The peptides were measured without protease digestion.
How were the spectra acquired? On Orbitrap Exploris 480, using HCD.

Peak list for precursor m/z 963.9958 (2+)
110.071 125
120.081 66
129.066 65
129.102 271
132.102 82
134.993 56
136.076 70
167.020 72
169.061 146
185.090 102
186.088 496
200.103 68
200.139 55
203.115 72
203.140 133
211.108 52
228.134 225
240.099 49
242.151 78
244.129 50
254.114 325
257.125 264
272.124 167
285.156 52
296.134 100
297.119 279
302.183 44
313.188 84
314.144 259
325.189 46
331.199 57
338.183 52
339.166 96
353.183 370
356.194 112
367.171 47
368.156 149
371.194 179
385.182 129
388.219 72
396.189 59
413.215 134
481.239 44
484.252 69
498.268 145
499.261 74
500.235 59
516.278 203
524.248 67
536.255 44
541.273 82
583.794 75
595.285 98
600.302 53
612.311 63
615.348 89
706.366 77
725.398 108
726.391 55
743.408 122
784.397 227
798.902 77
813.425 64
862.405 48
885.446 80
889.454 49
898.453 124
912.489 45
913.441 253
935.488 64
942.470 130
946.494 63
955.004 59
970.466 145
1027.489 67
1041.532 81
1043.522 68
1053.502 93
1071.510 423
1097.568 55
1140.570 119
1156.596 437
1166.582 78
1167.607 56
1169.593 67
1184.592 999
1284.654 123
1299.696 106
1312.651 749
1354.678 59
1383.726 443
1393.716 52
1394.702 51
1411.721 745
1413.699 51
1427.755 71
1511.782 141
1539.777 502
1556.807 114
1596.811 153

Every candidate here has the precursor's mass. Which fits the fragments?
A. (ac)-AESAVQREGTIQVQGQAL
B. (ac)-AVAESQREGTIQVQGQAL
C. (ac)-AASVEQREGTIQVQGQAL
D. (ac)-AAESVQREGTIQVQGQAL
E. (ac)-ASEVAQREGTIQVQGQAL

Answer: C, (ac)-AASVEQREGTIQVQGQAL. Matched fragment ions of the b and y series: 23 for A, 23 for B, 27 for C, 24 for D and 23 for E.

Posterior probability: 0.99
Peak annotations:
  132.102 y1
  185.090 b2
  186.088 internal QG
  200.103 internal QA
  200.139 internal QV-CO
  203.140 y2
  228.134 internal QV
  242.151 internal IQ
  244.129 a3
  254.114 b3-H2O
  257.125 internal GQA
  272.124 b3
  285.156 internal VQG
  313.188 y3-H2O
  314.144 internal QGQ
  331.199 y3
  353.183 b4-H2O
  356.194 internal QVQ
  371.194 b4
  385.182 internal QGQA
  388.219 y4
  413.215 internal QVQG
  500.235 b5
  516.278 y5
  536.255 b10 2+
  583.794 b11-H2O 2+
  615.348 y6
  706.366 b13 2+
  743.408 y7
  784.397 b7
  798.902 b15 2+
  885.446 a8
  889.454 b17-H2O 2+
  898.453 b17 2+
  913.441 b8
  942.470 a9
  955.004 prec-H2O 2+
  970.466 b9
  1053.502 b10-H2O
  1071.510 b10
  1156.596 a11
  1166.582 b11-H2O
  1184.592 b11
  1284.654 a12
  1299.696 y12
  1312.651 b12
  1383.726 a13
  1393.716 b13-H2O
  1394.702 b13-NH3
  1411.721 b13
  1427.755 y13
  1511.782 a14
  1539.777 b14
  1556.807 y14
  1596.811 b15